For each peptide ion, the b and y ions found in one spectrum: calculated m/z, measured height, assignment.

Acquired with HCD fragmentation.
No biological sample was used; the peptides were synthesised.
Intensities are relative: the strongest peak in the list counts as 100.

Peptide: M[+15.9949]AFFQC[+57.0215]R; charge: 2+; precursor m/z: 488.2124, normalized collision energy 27
- 175.119[5] (y1)
- 219.080[40] (b2)
- 305.642[3] (y4^2)
- 335.150[16] (y2)
- 366.148[36] (b3)
- 379.176[8] (y5^2)
- 463.208[44] (y3)
- 513.217[1] (b4)
- 610.277[99] (y4)
- 641.275[1] (b5)
- 757.345[100] (y5)
- 828.382[25] (y6)

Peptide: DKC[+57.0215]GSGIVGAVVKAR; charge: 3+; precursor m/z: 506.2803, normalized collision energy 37
- 175.119[18] (y1)
- 237.163[6] (y4^2)
- 244.129[8] (b2)
- 246.156[8] (y2)
- 286.698[8] (y5^2)
- 303.121[1] (b6^2)
- 322.216[7] (y6^2)
- 350.727[14] (y7^2)
- 359.663[1] (b7^2)
- 374.251[29] (y3)
- 400.261[11] (y8^2)
- 404.160[6] (b3)
- 437.708[1] (b9^2)
- 461.181[3] (b4)
- 473.319[51] (y4)
- 485.314[2] (y10^2)
- 528.830[1] (y11^2)
- 548.213[2] (b5)
- 557.341[2] (y12^2)
- 572.388[30] (y5)
- 605.235[15] (b6)
- 637.356[3] (y13^2)
- 643.425[17] (y6)
- 700.446[100] (y7)
- 718.319[21] (b7)
- 799.515[37] (y8)
- 817.387[1] (b8)
- 874.409[5] (b9)
- 912.599[2] (y9)
- 945.446[3] (b10)
- 969.620[4] (y10)
- 1056.652[2] (y11)
- 1113.674[1] (y12)

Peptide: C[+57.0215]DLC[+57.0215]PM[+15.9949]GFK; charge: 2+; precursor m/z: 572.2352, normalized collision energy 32
- 147.113[94] (y1)
- 276.065[95] (b2)
- 351.203[13] (y3)
- 389.149[60] (b3)
- 595.291[100] (y5)
- 755.321[47] (y6)
- 868.406[41] (y7)

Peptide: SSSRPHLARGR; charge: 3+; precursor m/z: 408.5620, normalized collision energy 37
- 175.071[13] (b2)
- 175.119[49] (y1)
- 230.143[10] (y4^2)
- 232.140[12] (y2)
- 326.662[9] (b6^2)
- 355.214[22] (y6^2)
- 403.741[100] (y7^2)
- 418.204[11] (b4)
- 572.363[8] (y5)
- 652.316[27] (b6)

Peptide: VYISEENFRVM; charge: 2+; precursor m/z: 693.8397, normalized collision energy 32
- 150.058[1] (y1)
- 249.127[3] (y2)
- 263.139[50] (b2)
- 376.223[3] (b3)
- 405.228[5] (y3)
- 552.296[4] (y4)
- 644.306[1] (y10^2)
- 666.339[12] (y5)
- 795.382[21] (y6)
- 924.424[21] (y7)
- 1011.456[100] (y8)
- 1124.541[56] (y9)
- 1138.553[2] (b9)
- 1287.604[6] (y10)

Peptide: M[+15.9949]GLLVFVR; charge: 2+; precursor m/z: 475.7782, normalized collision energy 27
- 175.119[8] (y1)
- 205.064[29] (b2)
- 274.187[5] (y2)
- 317.208[1] (y5^2)
- 318.148[59] (b3)
- 421.256[43] (y3)
- 431.232[7] (b4)
- 520.324[56] (y4)
- 530.301[3] (b5)
- 633.408[100] (y5)
- 677.369[1] (b6)
- 746.492[17] (y6)
- 803.514[22] (y7)

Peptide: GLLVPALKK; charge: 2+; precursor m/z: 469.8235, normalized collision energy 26
- 147.113[2] (y1)
- 171.113[15] (b2)
- 275.208[3] (y2)
- 278.694[8] (y5^2)
- 284.197[57] (b3)
- 328.229[1] (y6^2)
- 383.265[10] (b4)
- 384.771[8] (y7^2)
- 388.292[2] (y3)
- 441.313[1] (y8^2)
- 459.329[2] (y4)
- 556.382[100] (y5)
- 655.450[32] (y6)
- 664.439[1] (b7)
- 768.534[30] (y7)

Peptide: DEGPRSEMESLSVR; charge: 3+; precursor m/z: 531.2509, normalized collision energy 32
- 175.119[13] (y1)
- 237.655[2] (y4^2)
- 245.077[20] (b2)
- 274.187[5] (y2)
- 281.171[1] (y5^2)
- 302.098[3] (b3)
- 361.219[39] (y3)
- 386.167[1] (b7^2)
- 411.213[1] (y7^2)
- 451.687[1] (b8^2)
- 474.303[19] (y4)
- 516.209[1] (b9^2)
- 555.252[1] (b5)
- 559.725[1] (b10^2)
- 561.336[56] (y5)
- 597.301[1] (y10^2)
- 642.284[2] (b6)
- 645.827[19] (y11^2)
- 674.338[100] (y12^2)
- 690.378[24] (y6)
- 738.859[2] (y13^2)
- 771.327[28] (b7)
- 821.419[6] (y7)
- 902.367[14] (b8)
- 950.461[1] (y8)
- 1031.410[6] (b9)
- 1037.493[2] (y9)
- 1118.442[4] (b10)

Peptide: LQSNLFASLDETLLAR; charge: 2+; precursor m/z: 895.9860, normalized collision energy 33
- 175.119[39] (y1)
- 242.150[4] (b2)
- 246.156[30] (y2)
- 329.182[1] (b3)
- 359.240[27] (y3)
- 443.225[6] (b4)
- 472.324[15] (y4)
- 556.309[1] (b5)
- 573.372[33] (y5)
- 618.335[1] (y11^2)
- 702.414[66] (y6)
- 817.441[74] (y7)
- 930.525[37] (y8)
- 1017.557[94] (y9)
- 1088.595[100] (y10)
- 1235.663[91] (y11)
- 1319.648[2] (b12)
- 1348.747[12] (y12)
- 1462.790[6] (y13)
- 1549.822[11] (y14)
- 1677.881[2] (y15)

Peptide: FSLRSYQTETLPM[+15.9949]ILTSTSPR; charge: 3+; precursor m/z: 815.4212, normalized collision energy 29
- 175.119[2] (y1)
- 235.108[2] (b2)
- 272.172[6] (y2)
- 359.204[6] (y3)
- 441.727[2] (b7^2)
- 460.251[6] (y4)
- 492.251[3] (b8^2)
- 504.293[2] (b4)
- 511.271[2] (y9^2)
- 547.283[13] (y5)
- 556.772[5] (b9^2)
- 559.797[100] (y10^2)
- 591.325[1] (b5)
- 607.296[12] (b10^2)
- 616.339[5] (y11^2)
- 648.331[34] (y6)
- 663.838[2] (b11^2)
- 712.364[1] (b12^2)
- 754.388[4] (b6)
- 761.415[32] (y7)
- 785.882[2] (b13^2)
- 842.424[1] (b14^2)
- 874.499[23] (y8)
- 882.447[16] (b7)
- 983.495[6] (b8)
- 1021.535[6] (y9)
- 1112.537[9] (b9)
- 1118.587[63] (y10)
- 1213.585[19] (b10)
- 1231.672[3] (y11)
- 1326.669[50] (b11)
- 1332.719[1] (y12)
- 1570.757[1] (b13)

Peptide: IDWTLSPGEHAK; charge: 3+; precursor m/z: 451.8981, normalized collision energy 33
- 147.113[10] (y1)
- 218.150[9] (y2)
- 229.118[24] (b2)
- 319.666[53] (y6^2)
- 355.209[21] (y3)
- 363.182[11] (y7^2)
- 415.198[4] (b3)
- 419.725[1] (y8^2)
- 470.248[4] (y9^2)
- 484.251[6] (y4)
- 516.245[11] (b4)
- 541.273[30] (y5)
- 563.288[1] (y10^2)
- 629.329[1] (b5)
- 638.326[100] (y6)
- 716.361[1] (b6)
- 725.358[52] (y7)
- 838.442[22] (y8)
- 939.489[22] (y9)

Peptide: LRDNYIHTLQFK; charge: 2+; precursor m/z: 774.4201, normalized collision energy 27
- 147.113[5] (y1)
- 270.192[5] (b2)
- 294.181[31] (y2)
- 385.219[7] (b3)
- 422.240[19] (y3)
- 456.738[13] (b7^2)
- 499.262[2] (b4)
- 507.262[22] (b8^2)
- 535.324[18] (y4)
- 563.804[16] (b9^2)
- 627.833[100] (b10^2)
- 636.372[20] (y5)
- 639.828[2] (y10^2)
- 662.326[7] (b5)
- 701.367[57] (b11^2)
- 773.430[23] (y6)
- 775.410[31] (b6)
- 886.515[5] (y7)
- 912.469[28] (b7)
- 1013.516[11] (b8)
- 1126.600[26] (b9)
- 1163.621[4] (y9)
- 1254.659[21] (b10)
- 1278.648[7] (y10)
- 1401.727[4] (b11)

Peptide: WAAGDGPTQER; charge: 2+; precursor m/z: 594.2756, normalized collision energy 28
- 175.119[20] (y1)
- 258.124[63] (b2)
- 329.161[31] (b3)
- 501.236[14] (y10^2)
- 630.321[26] (y5)
- 687.342[57] (y6)
- 802.369[25] (y7)
- 859.390[67] (y8)
- 930.428[100] (y9)
- 1001.465[38] (y10)